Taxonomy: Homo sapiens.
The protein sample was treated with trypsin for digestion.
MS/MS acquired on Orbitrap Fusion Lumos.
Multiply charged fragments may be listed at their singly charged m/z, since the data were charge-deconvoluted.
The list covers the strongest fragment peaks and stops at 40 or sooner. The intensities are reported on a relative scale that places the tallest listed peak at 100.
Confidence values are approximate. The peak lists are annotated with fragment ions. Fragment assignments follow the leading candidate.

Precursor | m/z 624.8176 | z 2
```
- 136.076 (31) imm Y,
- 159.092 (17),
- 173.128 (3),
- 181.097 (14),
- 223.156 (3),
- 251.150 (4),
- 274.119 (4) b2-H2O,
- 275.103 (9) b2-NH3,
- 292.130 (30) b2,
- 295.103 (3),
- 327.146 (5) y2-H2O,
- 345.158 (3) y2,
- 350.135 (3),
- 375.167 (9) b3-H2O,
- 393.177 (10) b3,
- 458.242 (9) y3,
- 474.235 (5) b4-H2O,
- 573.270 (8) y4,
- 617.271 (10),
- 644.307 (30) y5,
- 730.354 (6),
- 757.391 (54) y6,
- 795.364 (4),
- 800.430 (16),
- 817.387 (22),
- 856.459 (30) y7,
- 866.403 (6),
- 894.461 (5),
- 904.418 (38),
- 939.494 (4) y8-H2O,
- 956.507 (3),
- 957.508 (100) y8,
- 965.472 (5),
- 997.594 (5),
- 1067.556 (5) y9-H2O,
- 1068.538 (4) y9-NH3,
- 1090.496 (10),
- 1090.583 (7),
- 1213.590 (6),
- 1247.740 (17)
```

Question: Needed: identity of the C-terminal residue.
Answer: Arginine (R)

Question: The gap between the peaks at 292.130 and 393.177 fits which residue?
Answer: The gap amounts to 101.047; the matching residue is threonine (T) at residue mass 101.048.

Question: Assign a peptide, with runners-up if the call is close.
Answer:
1. YQTVIADIC[Carbamidomethyl]R[Label:13C(6)15N(4)] [99%]

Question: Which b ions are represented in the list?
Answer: b2 and b3.